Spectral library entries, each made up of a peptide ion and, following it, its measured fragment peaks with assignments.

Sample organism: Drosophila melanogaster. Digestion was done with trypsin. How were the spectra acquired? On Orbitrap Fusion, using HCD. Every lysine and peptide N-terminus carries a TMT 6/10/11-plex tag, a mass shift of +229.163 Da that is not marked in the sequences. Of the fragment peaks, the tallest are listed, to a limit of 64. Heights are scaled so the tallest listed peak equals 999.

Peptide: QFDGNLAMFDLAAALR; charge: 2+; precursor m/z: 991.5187
120.080	86	imm F
158.092	85	y1-NH3+
173.149	35	?
173.390	105	?
175.118	361	y1+
230.169	820	intact tag
247.196	77	?
248.180	34	?
256.165	31	LAA internal
263.101	36	FD internal
271.175	123	y2-NH3+
327.201	30	LAAA internal
330.233	276	a1+
342.212	41	y3-NH3+
358.227	491	b1+
376.274	164	?
394.141	34	MFD internal
452.738	45	?
458.279	82	?
477.300	74	a2+
488.257	194	?
505.295	166	b2+
548.337	31	?
554.277	34	?
586.337	44	?
614.396	999	y6+
614.425	31	?
620.322	578	b3+
677.344	46	b4+
685.371	132	?
699.422	113	?
729.423	31	y7+
763.390	78	a5+
791.386	341	b5+
794.494	31	?
812.506	41	?
876.482	108	?
895.506	132	?
904.470	156	b6+
959.491	69	?
975.508	346	b7+
975.567	67	?
983.507	168	?
1007.533	34	y9+
1008.535	111	?
1078.564	136	y10+
1106.547	99	b8+
1107.549	101	b8+ M+1
1191.650	34	y11+
1192.653	43	y11+ M+1
1288.667	30	y12-NH3+
1305.699	39	y12+
1351.620	32	b10-NH3+
1362.715	329	y13+
1363.718	411	y13+ M+1
1368.639	130	b10+
1369.641	188	b10+ M+1
1477.742	69	y14+
1624.808	107	y15+
1625.810	141	y15+ M+1
1810.895	38	?
1824.904	120	?
1825.909	191	?
1880.001	28	?
Est. probability: 99%

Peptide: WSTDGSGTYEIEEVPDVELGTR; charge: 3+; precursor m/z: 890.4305
136.075	403	imm Y
175.118	90	y1+
197.128	86	?
213.086	144	?
215.138	80	?
225.098	72	?
230.169	460	intact tag
243.133	111	?
259.092	74	?
293.112	151	?
301.243	91	?
312.154	73	VPD internal
313.149	104	?
329.237	174	?
376.274	239	?
416.248	78	b1+
441.196	102	EVPD internal
442.321	170	?
446.271	179	y4+
447.311	172	?
502.236	111	?
534.343	380	?
555.405	155	?
590.357	73	?
604.357	72	?
612.367	123	?
612.869	168	?
626.442	109	?
633.411	215	?
667.883	148	?
668.384	234	?
674.381	423	y6+
703.903	141	?
719.354	282	b4+
738.414	113	?
741.469	495	?
761.470	196	?
776.376	129	b5+
789.408	104	y7+
854.553	146	?
855.555	149	?
861.475	85	?
863.408	146	b6+
886.460	999	y8+
920.428	185	b7+
947.570	120	?
982.610	171	?
983.614	173	?
985.528	169	y9+
993.481	83	a8+
1003.465	314	b8-H2O+
1021.476	325	b8+
1051.631	72	?
1052.636	95	?
1062.596	110	?
1063.599	134	?
1069.642	144	?
1070.645	208	?
1114.569	132	y10+
1184.538	89	b9+
1243.613	154	y11+
1263.714	112	?
1313.580	269	b10+
1334.751	94	?
Est. probability: 99%